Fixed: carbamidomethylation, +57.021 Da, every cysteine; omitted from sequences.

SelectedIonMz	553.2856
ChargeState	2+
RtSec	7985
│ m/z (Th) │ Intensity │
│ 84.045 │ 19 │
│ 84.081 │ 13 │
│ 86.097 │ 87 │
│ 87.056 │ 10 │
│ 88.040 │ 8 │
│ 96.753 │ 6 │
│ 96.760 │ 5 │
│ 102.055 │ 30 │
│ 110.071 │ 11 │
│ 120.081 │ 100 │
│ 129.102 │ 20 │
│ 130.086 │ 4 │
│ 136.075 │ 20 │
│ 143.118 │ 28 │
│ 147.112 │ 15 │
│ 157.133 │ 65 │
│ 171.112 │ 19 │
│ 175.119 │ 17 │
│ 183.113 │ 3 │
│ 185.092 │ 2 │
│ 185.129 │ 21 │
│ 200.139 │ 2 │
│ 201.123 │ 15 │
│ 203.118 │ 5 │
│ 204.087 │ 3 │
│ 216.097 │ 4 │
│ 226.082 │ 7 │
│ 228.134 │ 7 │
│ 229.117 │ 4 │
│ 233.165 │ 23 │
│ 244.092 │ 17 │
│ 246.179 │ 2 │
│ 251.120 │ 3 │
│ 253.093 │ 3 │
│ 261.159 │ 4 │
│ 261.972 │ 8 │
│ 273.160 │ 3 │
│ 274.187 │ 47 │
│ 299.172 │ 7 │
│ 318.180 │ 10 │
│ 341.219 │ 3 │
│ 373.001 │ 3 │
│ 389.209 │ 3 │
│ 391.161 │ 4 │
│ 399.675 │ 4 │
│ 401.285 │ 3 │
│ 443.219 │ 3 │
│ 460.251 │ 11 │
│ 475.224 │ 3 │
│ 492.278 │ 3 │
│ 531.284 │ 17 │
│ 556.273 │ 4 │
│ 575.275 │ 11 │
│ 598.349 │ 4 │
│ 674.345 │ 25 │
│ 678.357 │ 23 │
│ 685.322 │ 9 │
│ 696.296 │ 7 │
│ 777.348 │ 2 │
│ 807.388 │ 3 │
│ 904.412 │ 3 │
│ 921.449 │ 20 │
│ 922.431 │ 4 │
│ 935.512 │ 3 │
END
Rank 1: AINEFAADVR
Estimated confidence: 99%
Formula: C48H76N14O16
Explained intensity: 64%
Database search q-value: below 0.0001
Protein: Uncharacterized protein (TRIADDRAFT_20501, B3RN78)
Residues: 212-221
Precursor neutral mass: 1104.557 Da
Residues whose order the peaks leave open: A1-I2
Peak assignments:
175.119: y1+
274.187: y2+
389.209: y3+
460.251: y4+
531.284: y5+
678.357: y6+
807.388: y7+
921.449: y8+
185.129: b2+
299.172: b3+
575.275: b5+
443.219: y4-NH3+
904.412: y8-NH3+
157.133: a2+
200.139: internal-IN-CO
216.097: internal-NE-CO
226.082: internal-NE-H2O
228.134: internal-IN
244.092: internal-NE
391.161: internal-NEF
84.045: immonium E-H2O
86.097: immonium L/I
87.056: immonium N
88.040: immonium D
102.055: immonium E
120.081: immonium F

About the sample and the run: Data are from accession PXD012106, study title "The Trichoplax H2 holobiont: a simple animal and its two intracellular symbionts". organism=Trichoplax sp. H2. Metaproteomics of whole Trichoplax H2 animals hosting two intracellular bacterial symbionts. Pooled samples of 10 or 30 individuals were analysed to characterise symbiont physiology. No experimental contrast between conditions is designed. Conditions of this sample: material: whole animals. Enzyme used for proteolysis: trypsin. Peptides were fragmented with HCD and the spectra were recorded on Q Exactive.